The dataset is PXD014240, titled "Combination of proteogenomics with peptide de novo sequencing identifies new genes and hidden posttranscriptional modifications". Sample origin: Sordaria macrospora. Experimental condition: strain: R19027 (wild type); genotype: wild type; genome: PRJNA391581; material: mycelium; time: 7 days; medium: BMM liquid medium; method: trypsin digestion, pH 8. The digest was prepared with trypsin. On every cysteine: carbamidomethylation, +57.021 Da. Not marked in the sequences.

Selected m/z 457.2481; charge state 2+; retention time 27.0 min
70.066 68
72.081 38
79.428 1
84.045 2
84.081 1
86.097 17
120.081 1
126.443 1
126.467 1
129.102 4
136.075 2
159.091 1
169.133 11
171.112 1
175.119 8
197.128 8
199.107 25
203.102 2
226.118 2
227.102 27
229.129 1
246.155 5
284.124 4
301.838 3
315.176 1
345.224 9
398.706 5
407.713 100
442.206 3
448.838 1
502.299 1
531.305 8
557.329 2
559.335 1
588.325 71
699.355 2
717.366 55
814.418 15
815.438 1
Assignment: VPEGWVAR
Assignment confidence: secure, 99%
Elemental formula: C42H64N12O11
Precursor mass error: -0.1 ppm
Intensity explained: 91%
Bond coverage: 7 of 7
Source protein: WW domain-containing protein (SMACR_02378, A0A8S8ZMV2)
Protein positions: 16-23
Species: Sordaria macrospora
Fragment annotation: imm. P = 70.066, imm. V = 72.081, imm. E-H2O = 84.045, imm. W = 159.091, a2+ = 169.133, VA internal = 171.112, y1+ = 175.119, b2+ = 197.128, PE-CO internal = 199.107, PE internal = 227.102, y2-NH3+ = 229.129, y2+ = 246.155, PEG internal = 284.124, y3+ = 345.224, y7-H2O++ = 398.706, y7++ = 407.713, y4+ = 531.305, y5+ = 588.325, y6-H2O+ = 699.355, y6+ = 717.366, y7+ = 814.418